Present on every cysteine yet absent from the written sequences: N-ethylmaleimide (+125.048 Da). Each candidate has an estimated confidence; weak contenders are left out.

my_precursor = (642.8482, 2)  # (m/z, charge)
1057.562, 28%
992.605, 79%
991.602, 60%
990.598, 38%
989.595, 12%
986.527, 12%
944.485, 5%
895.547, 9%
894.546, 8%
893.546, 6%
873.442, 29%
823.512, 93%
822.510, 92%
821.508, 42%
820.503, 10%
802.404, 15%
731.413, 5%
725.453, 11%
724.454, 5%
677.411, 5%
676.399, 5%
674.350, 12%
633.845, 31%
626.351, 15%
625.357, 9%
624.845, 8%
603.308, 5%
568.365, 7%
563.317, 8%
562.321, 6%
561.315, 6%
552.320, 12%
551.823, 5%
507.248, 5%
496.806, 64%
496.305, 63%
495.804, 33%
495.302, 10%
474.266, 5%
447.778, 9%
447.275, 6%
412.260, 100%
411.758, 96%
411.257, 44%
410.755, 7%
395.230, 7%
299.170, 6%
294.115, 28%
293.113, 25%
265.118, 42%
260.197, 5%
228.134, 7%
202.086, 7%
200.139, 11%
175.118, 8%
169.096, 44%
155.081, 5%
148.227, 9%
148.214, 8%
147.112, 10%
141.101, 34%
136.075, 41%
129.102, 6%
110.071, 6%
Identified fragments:
mz,ion
175.12,y(1)
200.14,a(2)
228.13,b(2)
299.17,b(3)
395.23,b(4)-NH3
474.27,y(4)
603.31,y(5)
633.85,prec-H2O 2+
674.35,y(6)
802.40,y(7)
873.44,y(8)
986.53,y(9)
1057.56,y(10)
Top candidate: QVALAQAEAVER (prob. 0.99)
Modifications: none | Calculated mass: 1283.6834 Da | Explained intensity: 12% | Protein: BY PROTMAP: gi|472584980|gb|EMS22555.1| bcl-2 associated athanogene 3-like protein [Rhodosporidium toruloides NP11] gi|647400883|emb|CDR46729.1| RHTO0S13e00716g1_1 [Rhodosporidium toruloides] (FGENESH: predicted gene_3.251, A0A0K3C896) | Protein's organism: Rhodotorula toruloides

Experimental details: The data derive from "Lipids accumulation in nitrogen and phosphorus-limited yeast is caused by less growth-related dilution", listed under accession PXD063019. Species in the dataset: Yarrowia lipolytica and Rhodotorula toruloides. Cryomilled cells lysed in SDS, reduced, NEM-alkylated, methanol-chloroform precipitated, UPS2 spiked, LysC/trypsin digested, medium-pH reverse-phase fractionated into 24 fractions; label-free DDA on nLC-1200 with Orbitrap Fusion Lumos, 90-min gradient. Experimental condition: strain: IFO0880; material: cells; method: label-free data-dependent acquisition, Orbitrap Fusion Lumos. Enzyme used for proteolysis: trypsin. The experiment used HCD for fragmentation.